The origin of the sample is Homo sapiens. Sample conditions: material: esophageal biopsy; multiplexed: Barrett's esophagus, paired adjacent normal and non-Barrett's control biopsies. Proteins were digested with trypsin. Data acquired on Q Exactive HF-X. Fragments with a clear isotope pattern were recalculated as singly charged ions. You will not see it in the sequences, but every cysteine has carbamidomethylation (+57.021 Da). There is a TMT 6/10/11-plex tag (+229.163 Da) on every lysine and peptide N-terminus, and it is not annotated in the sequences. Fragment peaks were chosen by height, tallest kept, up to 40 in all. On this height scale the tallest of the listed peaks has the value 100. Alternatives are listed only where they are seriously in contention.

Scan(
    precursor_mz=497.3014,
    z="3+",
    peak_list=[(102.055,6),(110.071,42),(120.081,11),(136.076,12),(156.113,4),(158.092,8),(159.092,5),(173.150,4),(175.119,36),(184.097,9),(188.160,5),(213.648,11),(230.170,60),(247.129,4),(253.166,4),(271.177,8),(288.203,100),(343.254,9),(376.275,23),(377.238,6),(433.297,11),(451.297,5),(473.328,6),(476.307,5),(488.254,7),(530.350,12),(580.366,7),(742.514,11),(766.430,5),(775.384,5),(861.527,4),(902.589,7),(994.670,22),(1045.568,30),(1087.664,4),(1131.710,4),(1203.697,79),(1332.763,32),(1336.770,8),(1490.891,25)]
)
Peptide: LNSKWDLR
Confidence: 99%
PTMs: only the fixed ones; Calculated mass: 1488.8818 Da; Cleavages seen: 5 of 7; From protein: T-complex protein 1 subunit theta (CCT8, P50990); Observed mass: 1488.882 Da
Fragment annotation: y(2) (288.203), tag ion (230.170), y(1) (175.119), b(1) (343.254), y(2)-NH3 (271.177), y(1)-NH3 (158.092), imm. W (159.092), b(4) 2+ (451.297), b(5) (1087.664)